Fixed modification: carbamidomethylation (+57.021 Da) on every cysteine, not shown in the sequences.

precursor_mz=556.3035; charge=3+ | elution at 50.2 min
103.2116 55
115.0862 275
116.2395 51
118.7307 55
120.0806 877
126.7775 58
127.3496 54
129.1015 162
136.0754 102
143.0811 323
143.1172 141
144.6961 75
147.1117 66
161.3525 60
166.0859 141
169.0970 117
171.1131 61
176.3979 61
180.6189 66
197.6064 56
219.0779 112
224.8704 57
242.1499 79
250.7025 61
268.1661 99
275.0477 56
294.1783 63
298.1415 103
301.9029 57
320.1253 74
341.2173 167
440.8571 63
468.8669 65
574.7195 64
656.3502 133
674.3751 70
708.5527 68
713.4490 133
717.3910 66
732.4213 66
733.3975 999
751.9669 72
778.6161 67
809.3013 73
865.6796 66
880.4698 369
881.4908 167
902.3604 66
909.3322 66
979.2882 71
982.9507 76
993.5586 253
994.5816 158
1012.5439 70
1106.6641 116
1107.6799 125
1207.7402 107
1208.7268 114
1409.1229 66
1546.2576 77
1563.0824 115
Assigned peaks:
  733.3975 y6
  120.0806 imm. F
  880.4698 y7
  143.0811 b2
  115.0862 a2
  993.5586 y8
  129.1015 y1-H2O
  143.1172 AV-CO internal
  656.3502 b7-H2O
  219.0779 M[Oxidation]A internal
  242.1499 b3
  320.1253 M[Oxidation]AT internal
  147.1117 y1
  294.1783 y2
  171.1131 AV internal
Peptide: AAVM[Oxidation]ATLLFPGREFK
Confidence in the match: very high
Modified residues: oxidation on M4 | Chemical formula: C77H123N19O20S | Explained intensity: 51% | Protein match: Methylthioribulose-1-phosphate dehydratase (APIP, Q96GX9) | Measured neutral mass: 1665.889 Da

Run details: The sample derives from Homo sapiens. For digestion, trypsin was used. Precursors were fragmented using HCD.